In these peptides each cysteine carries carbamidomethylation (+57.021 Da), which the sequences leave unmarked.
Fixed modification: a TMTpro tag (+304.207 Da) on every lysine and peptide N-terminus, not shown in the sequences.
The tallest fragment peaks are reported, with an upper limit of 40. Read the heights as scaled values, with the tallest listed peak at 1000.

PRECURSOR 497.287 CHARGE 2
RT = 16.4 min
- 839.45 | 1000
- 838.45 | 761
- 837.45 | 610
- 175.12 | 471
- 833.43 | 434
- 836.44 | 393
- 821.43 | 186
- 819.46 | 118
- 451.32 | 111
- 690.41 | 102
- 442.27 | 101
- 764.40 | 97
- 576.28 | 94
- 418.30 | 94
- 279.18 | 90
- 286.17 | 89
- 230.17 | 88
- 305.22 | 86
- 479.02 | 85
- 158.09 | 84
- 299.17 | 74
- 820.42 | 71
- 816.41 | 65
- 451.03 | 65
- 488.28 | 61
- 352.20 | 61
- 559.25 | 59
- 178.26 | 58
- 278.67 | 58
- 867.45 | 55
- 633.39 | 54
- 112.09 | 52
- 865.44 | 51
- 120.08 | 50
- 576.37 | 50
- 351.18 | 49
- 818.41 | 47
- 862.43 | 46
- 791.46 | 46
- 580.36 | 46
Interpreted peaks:
y1 +R	175.12
y6	576.28
b1 +L	418.30
b3 +GT	576.37
b4 +G	633.39
b5 +G	690.41
b6 +E	819.46
y1-NH3	158.09
y6-NH3	559.25
a6	791.46
parent-H2O(2+)	488.28
imm(R-NH3)	112.09
tag ion	305.22
Possible peptides: {"LGTGGER": "high"}
Elemental formula: C35[13C]7H73N11[15N]2O14; Matched intensity: 22%; Taxon: Mus musculus; Precursor neutral mass: 992.559 Da; Order not shown by the fragments: G2-T3

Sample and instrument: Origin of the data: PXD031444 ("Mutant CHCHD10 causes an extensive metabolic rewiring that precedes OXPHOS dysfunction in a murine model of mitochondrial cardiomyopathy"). The sample was sourced from Mus musculus. The sample: material: heart. The digest was prepared with trypsin. Acquisition details: instrument Orbitrap Fusion Lumos, fragmentation HCD.